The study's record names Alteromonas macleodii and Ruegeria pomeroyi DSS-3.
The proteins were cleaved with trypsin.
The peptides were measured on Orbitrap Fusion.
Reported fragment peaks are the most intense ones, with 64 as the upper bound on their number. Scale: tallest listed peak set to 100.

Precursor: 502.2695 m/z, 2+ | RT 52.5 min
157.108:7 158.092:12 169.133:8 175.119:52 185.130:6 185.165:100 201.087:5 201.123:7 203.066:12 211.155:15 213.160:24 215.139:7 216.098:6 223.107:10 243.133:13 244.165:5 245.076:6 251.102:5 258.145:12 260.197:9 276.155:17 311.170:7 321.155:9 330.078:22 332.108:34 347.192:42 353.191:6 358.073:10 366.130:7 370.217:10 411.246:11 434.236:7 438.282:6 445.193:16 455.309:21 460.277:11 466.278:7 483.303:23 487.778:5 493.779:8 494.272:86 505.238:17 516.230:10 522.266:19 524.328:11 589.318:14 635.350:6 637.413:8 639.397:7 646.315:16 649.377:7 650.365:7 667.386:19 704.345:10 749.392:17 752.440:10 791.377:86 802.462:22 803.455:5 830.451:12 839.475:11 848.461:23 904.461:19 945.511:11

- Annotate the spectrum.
  a(2) (185.17) | b(2) (213.16) | y(2)-H2O (258.15) | y(2) (276.16) | internal-SDE (332.11) | y(3) (347.19) | internal-LSDE (445.19) | y(4) (460.28) | y(5) (589.32) | y(6) (704.35) | y(7) (791.38) | y(8) (904.46)

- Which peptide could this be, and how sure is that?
  VLSDEIAEK
Reliability: 99%
Probably co-isolated: RVNIPSYR, 2+, precursor 502.79. Ions: y(1) (175.12) | b(3) (370.22) | b(4) (483.30) | y(4) (522.27) | y(5) (635.35) | b(6) (667.39) | y(6) (749.39) | b(7) (830.45) | y(7) (848.46)